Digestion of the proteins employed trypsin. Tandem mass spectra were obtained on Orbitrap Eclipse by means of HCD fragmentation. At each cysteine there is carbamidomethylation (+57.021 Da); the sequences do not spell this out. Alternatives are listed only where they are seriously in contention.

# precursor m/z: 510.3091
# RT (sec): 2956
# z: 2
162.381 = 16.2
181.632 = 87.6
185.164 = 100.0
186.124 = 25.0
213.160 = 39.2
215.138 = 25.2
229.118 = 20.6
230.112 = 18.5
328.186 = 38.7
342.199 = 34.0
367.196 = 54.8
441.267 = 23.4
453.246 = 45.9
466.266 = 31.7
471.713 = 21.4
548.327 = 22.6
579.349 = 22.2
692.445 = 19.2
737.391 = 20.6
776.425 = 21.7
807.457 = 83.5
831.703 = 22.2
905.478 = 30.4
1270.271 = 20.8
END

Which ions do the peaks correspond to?
- y3 +GKY, 367.196
- y4 +V, 466.266
- y5 +L, 579.349
- y7 +DL, 807.457
- b2 +LV, 213.160
- b3 +D, 328.186
- b4 +L, 441.267
- a2, 185.164
- int(GK), 186.124
- int(DL), 229.118
- int(DLL), 342.199

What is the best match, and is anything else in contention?
LVDLLVGKY
Match probability: 0.99

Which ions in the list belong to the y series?
y3, y4, y5 and y7.

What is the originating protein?
Adenylosuccinate synthetase (ADE12, P80210), residues 18 to 26.

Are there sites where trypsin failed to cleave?
1, after K8.

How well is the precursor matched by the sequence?
Theory gives m/z 510.3104; the error is then -2.6 ppm.